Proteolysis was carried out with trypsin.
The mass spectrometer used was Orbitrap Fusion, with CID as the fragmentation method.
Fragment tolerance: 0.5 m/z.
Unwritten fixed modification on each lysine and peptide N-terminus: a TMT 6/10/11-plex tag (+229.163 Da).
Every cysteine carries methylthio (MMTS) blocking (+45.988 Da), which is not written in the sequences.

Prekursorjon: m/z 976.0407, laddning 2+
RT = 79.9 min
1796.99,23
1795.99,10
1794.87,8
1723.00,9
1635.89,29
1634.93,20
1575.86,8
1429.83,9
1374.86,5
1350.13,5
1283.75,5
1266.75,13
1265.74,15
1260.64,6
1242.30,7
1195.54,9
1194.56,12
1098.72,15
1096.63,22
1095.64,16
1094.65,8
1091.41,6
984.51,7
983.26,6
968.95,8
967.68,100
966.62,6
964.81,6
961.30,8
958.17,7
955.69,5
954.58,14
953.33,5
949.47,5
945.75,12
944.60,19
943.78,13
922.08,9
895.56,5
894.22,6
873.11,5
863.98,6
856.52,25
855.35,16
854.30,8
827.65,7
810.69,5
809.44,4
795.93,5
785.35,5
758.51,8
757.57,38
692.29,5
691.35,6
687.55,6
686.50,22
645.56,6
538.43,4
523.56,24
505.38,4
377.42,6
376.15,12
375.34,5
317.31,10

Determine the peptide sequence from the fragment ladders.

Neutral mass 1950.067 Da (precursor m/z 976.0407, 2+).

The y series goes from the C-terminus, and its starting value is water plus a proton (19.018):
y1 376.15: +357.13 = K(+229.16)
y2 523.56: +147.41 = F
y3 686.50: +162.94 = Y
y4 757.57: +71.07 = A
y5 856.52: +98.95 = V
y6 984.51: +127.99 = Q
y8 1260.64: +276.13 = a gap (could be E + F, or E + M(+15.99), or L/I + Y, in either order)
y9 1374.86: +114.22 = N
y11 1634.93: +260.07 = a gap (could be E + M, or F + L/I, or L/I + M(+15.99), or P + Y, in either order)
Spacing between the final y ion and MH+: 316.14 = S with the terminal +229.16

Starting from a proton (1.007), the b series reads from the N-terminus:
b1 317.31: +316.30 = S with the terminal +229.16
b? 691.35: +374.04 = unidentified residues
b? 854.30: +162.95 = Y
b? 1095.64: +241.34 = a gap (could be L/I + Q, in either order)
b? 1194.56: +98.92 = V
b? 1265.74: +71.18 = A
b? 1575.86: +310.12 = a gap (could be F + Y, or M(+15.99) + Y, in either order)
Remaining mass between the last b ion and MH+ - H2O: 357.20 = K(+229.16)

b 854.30 plus y 984.51 differs from the neutral mass plus two protons by 113.27 = L/I

These steps get as far as S<260.07>NYLQVAYFK, leaving the gaps open. Mass does not tell L from I, so L stands for either.

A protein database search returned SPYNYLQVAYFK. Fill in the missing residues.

- PY: calculated 260.116, observed 260.07
Peptide mass: 1950.066 Da (calculated).

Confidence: near certain, 99%
Peak labels: y1+ 376.15 | y2+ 523.56 | y3+ 686.50 | y4+ 757.57 | y5+ 856.52 | y6+ 984.51 | y8+ 1260.64 | y9+ 1374.86 | y11+ 1634.93 | b1+ 317.31 | b4+ 691.35 | b5+ 854.30 | b7+ 1095.64 | b8+ 1194.56 | b9+ 1265.74 | b11+ 1575.86 | y2-H2O+ 505.38 | y6-H2O+ 966.62 | b6-H2O+ 949.47 | y3+ 13C 687.55 | y4+ 13C 758.51 | b8+ 13C 1195.54 | b9+ 13C 1266.75